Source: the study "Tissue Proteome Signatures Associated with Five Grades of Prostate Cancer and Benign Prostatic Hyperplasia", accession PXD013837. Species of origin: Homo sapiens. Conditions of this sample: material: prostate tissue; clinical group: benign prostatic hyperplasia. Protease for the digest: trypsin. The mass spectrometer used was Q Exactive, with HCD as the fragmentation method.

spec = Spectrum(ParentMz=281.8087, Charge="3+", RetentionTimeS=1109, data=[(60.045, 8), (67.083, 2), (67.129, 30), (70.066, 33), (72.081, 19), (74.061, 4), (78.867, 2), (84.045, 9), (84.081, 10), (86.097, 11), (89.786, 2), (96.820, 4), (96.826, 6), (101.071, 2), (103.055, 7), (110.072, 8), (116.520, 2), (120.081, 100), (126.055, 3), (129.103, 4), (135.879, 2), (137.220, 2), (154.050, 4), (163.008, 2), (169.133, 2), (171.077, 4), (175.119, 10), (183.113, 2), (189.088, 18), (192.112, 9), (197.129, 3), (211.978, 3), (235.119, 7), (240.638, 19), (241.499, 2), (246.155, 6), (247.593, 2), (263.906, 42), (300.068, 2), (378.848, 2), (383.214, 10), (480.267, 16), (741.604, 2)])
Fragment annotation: 60.045 immonium S, 70.066 immonium P, 84.045 immonium E-H2O, 110.072 immonium H, 120.081 immonium F, 175.119 y1+, 192.112 y3++, 235.119 internal-PH, 240.638 y4++, 246.155 y2+, 383.214 y3+, 480.267 y4+
Peptide call: FSEPHAR
Certainty: 0.90
Modifications: none; Chemical formula: C37H54N12O11; Precursor error: +0.9 ppm; Share of listed intensity explained: 54%; Backbone bonds with an ion: 4 of 6; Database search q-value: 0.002; Neutral mass: 842.404 Da; Order taken from the database: F1-E3